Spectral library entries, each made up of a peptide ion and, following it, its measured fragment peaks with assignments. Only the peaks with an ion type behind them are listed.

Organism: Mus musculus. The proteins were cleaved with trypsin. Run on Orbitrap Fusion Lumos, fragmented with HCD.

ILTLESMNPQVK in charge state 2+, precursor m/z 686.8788
(471.294 100) "y4"
(932.452 79) "y8"
(1146.582 75) "y10"
(199.181 73) "a2"
(803.410 63) "y7"
(227.176 53) "b2"
(129.102 40) "y1-H2O"
(1045.534 37) "y9"
(310.214 31) "b3-H2O"
(328.224 29) "b3"
(585.338 24) "y5"
(325.189 22) "internal PQV"
(716.378 16) "y6"
(914.440 14) "y8-H2O"
(147.113 13) "y1"
Match confidence: 99%

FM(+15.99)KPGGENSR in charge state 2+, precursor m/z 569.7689
(716.332 100) "y7"
(844.430 18) "y8"
(120.080 10) "imm. F"
(231.112 9) "b2-CH4SO"
(422.719 8) "y8^2"
(619.285 8) "y6"
(276.138 7) "internal M(+15.99)K"
(358.671 6) "y7^2"
(699.312 6) "y7-NH3"
(175.118 5) "y1"
(295.110 4) "b2"
(537.768 4) "p-CH4SO^2"
(376.189 3) "y3"
(341.144 2) "internal PGGE"
(698.327 2) "y7-H2O"
(414.199 2) "y8-NH3^2"
(562.253 2) "y5"
(262.155 1) "y2"
(158.093 1) "y1-NH3"
Match confidence: 99%